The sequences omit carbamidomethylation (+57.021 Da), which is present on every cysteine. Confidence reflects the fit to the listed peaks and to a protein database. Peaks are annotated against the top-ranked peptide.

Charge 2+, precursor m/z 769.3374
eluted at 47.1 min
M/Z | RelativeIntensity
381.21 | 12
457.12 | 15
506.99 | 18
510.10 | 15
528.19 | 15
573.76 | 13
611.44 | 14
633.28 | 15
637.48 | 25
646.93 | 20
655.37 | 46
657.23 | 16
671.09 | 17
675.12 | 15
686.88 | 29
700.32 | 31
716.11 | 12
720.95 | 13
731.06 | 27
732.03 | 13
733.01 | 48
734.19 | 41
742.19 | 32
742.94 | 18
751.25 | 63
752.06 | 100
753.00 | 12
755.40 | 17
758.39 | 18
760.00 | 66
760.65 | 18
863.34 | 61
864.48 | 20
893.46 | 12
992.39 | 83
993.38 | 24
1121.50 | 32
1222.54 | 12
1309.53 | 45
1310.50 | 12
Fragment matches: 457.12: y3; 528.19: b5-H2O; 655.37: y10++; 657.23: b6-H2O; 675.12: b6; 700.32: y5; 760.00: p-H2O++; 863.34: y6; 864.48: y6 isotope; 992.39: y7; 993.38: y7 isotope; 1121.50: y8; 1222.54: y9; 1309.53: y10; 1310.50: y10 isotope
Call: EVSTEEYNEFYK, 99%
Elemental formula: C69H96N14O26
Mass error: -1.2 ppm
Explained intensity: 44%
Bond coverage: 7 of 11
Neutral mass: 1536.660 Da

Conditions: Protease for the digest: trypsin. Peptides were fragmented with CID. Fragment m/z values are accurate only to about 0.5.